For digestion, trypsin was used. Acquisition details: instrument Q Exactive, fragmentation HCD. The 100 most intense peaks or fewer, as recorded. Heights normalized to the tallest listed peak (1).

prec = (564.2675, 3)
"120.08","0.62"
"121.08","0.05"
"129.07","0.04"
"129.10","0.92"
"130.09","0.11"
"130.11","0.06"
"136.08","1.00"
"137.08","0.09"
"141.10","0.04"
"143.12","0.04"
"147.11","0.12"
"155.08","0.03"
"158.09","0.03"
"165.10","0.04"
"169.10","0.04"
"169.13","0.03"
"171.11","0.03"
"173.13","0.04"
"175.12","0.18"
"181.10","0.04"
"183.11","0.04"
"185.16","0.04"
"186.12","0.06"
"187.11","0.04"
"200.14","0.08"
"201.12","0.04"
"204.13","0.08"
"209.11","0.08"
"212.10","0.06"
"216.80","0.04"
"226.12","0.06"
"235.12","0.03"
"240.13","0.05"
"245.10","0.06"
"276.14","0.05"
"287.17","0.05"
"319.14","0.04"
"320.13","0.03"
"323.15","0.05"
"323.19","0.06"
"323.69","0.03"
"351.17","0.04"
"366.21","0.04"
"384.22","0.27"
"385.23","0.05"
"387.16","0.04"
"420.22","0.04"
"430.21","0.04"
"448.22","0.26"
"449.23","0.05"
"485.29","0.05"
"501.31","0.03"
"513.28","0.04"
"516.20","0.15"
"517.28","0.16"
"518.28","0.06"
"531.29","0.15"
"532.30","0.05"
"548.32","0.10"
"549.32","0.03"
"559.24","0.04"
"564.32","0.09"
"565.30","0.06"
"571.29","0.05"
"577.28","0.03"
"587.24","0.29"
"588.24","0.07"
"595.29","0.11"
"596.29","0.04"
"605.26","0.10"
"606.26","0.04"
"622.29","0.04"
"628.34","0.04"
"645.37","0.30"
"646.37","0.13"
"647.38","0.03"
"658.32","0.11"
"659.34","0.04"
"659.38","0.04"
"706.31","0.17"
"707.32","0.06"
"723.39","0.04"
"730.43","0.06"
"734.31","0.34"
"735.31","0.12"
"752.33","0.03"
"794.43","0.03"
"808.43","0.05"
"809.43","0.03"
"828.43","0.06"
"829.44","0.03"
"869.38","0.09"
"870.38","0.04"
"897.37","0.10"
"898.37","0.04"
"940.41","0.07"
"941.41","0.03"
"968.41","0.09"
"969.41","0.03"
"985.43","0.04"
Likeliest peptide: DRDEAFYAKFPM[+15.9949]GK
Confidence: 0.99
Runners-up: none close
Modified residues: oxidation on M12
Calculated monoisotopic mass: 1689.7821 Da
Error: -0.8 ppm
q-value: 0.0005
What each peak is: 120.08 immonium F | 121.08 immonium F+i | 129.10 y1-18 | 130.09 y1-17 | 130.11 y1-18+i | 136.08 immonium Y | 137.08 immonium Y+i | 147.11 y1 | 186.12 y2-18 | 187.11 y2-17 | 200.14 int AK | 204.13 y2 | 245.10 int PM[+15.9949] | 287.17 y3-64 | 351.17 y3 | 384.22 y4-64 | 385.23 y4-64+i | 387.16 b3 | 430.21 y4-18 | 448.22 y4 | 449.23 y4+i | 516.20 b4 | 531.29 y5-64 | 532.30 y5-64+i | 587.24 b5 | 588.24 b5+i | 595.29 y5 | 596.29 y5+i | 622.29 b10(2+) | 706.31 a6 | 707.32 a6+i | 723.39 y6 | 730.43 y7-64 | 734.31 b6 | 735.31 b6+i | 794.43 y7 | 869.38 a7 | 870.38 a7+i | 897.37 b7 | 898.37 b7+i | 940.41 a8 | 941.41 a8+i | 968.41 b8 | 969.41 b8+i